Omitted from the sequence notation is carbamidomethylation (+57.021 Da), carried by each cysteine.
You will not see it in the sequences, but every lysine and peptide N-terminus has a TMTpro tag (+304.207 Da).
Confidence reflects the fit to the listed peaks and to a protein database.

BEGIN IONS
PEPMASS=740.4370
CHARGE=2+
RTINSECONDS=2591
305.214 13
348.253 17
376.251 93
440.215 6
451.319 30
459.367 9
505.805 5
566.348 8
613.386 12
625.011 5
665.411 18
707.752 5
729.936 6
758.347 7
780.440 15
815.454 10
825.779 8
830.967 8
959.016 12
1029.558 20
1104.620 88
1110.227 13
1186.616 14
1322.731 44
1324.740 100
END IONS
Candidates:
#1 APQVDVDK 0.99
Elemental formula: C53[13C]14H112N12[15N]4O20; Bonds covered: 5 of 7; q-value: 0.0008; Protein match: Glycine--tRNA ligase (GARS1, P41250); Protein positions: 86-93; Protein's organism: Homo sapiens; Precursor neutral mass: 1478.859 Da
Ions assigned: 305.214 = whole tag; 348.253 = a1; 376.251 = b1; 440.215 = PQVD internal; 451.319 = y1; 566.348 = y2; 665.411 = y3; 780.440 = y4; 815.454 = b5; 1029.558 = b7; 1104.620 = y7

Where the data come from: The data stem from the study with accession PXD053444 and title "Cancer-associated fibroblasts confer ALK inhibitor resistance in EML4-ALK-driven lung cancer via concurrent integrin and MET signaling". The sample originates from Homo sapiens. Conditions of this sample: run type: fraction series; extract: whole proteome (no phospho-enrichment); tmt channels: vehicle (DMSO) or ALK inhibitor (AL1), monoculture or coculture with fibroblasts, 4 replicates each; fraction: 11. The digestion used trypsin. MS instrument: Q Exactive.